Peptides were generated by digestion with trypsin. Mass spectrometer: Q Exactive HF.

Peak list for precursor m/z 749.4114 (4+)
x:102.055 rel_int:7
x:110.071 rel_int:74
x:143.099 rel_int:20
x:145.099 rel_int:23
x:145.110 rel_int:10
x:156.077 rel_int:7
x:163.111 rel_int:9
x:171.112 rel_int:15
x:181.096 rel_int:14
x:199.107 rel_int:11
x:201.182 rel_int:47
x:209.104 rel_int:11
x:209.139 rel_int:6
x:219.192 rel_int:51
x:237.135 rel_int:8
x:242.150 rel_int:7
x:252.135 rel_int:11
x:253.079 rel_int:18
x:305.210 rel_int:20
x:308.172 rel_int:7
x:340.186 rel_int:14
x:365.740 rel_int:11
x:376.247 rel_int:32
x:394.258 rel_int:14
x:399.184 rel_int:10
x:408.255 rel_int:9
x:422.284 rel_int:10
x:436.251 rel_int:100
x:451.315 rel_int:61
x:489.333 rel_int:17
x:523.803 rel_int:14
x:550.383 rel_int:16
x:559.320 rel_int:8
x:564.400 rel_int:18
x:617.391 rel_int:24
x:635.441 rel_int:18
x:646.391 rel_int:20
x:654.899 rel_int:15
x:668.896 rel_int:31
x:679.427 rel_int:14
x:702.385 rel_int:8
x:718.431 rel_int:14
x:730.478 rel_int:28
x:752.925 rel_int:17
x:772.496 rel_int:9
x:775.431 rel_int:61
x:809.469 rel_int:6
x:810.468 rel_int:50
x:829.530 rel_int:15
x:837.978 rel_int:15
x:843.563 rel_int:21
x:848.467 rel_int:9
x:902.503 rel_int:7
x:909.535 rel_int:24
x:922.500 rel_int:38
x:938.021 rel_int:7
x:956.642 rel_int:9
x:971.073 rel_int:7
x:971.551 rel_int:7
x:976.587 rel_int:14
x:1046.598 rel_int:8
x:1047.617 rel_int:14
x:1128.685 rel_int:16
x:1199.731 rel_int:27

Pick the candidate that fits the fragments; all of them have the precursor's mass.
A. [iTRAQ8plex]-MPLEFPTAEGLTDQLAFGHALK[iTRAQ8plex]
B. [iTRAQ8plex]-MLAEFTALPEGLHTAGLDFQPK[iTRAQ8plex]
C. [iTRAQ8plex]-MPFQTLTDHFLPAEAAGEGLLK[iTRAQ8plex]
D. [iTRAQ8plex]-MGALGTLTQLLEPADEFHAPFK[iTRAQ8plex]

A, that is, [iTRAQ8plex]-MPLEFPTAEGLTDQLAFGHALK[iTRAQ8plex].

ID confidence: 99%
Identified fragments:
immonium E 102.06
immonium H 110.07
cleaved tag 305.21
PLE internal 340.19
PTAE internal 399.18
a1 408.26
b1 436.25
y1 451.32
y2 564.40
y3 635.44
b3 646.39
y11++ 752.93
y4 772.50
b4 775.43
y12++ 809.47
y5 829.53
y13++ 837.98
y14++ 902.50
b5 922.50
y15++ 938.02
y6 976.59
y7 1047.62